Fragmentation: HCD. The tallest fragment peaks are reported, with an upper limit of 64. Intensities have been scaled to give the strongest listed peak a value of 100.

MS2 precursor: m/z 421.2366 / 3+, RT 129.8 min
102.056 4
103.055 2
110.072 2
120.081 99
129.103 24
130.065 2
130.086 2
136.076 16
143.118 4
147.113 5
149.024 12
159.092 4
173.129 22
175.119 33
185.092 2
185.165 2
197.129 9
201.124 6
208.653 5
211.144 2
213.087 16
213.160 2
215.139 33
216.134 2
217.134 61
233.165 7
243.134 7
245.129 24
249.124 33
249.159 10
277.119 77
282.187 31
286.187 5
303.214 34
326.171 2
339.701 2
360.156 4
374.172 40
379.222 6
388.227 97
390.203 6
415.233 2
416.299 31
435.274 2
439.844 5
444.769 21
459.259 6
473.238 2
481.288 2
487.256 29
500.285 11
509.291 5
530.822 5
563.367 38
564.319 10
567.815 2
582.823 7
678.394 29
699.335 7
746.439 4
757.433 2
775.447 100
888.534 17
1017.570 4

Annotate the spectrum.
175.12 is y1 +R, 303.21 is y2 +K, 416.30 is y3 +I, 208.65 is y3^2, 563.37 is y4 +F, 282.19 is y4^2, 678.39 is y5 +D, 339.70 is y5^2, 775.45 is y6 +P, 388.23 is y6^2, 888.53 is y7 +L, 444.77 is y7^2, 1017.57 is y8 +E, 509.29 is y8^2, 582.82 is y9^2 +F, 245.13 is b2 +PF, 374.17 is b3 +E, 487.26 is b4 +L, 699.34 is b6 +PD, 286.19 is y2-17, 757.43 is y6-18, 379.22 is y6-18^2, 500.29 is y8-18^2, 217.13 is a2, 459.26 is a4, 415.23 is parent-18^3, 185.09 is int(PD-28), 211.14 is int(LP), 213.09 is int(PD), 215.14 is int(EL-28), 243.13 is int(EL), 249.12 is int(FE-28), 277.12 is int(FE), 326.17 is int(LPD), 360.16 is int(PDF), 390.20 is int(FEL), 473.24 is int(LPDF), 102.06 is Imm-E, 120.08 is Imm-F

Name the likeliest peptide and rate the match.
- PFELPDFIKR	firm

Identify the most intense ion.
mz=775.447; ion=y6; description=the last 6 residues (PDFIKR), charge 1+

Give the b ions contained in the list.
b2, b3, b4 and b6.

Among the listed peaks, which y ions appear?
y1, y2, y3, y4, y5, y6, y7, y8 and y9.

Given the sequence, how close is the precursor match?
Theoretical m/z 421.2362; mass error +1.0 ppm.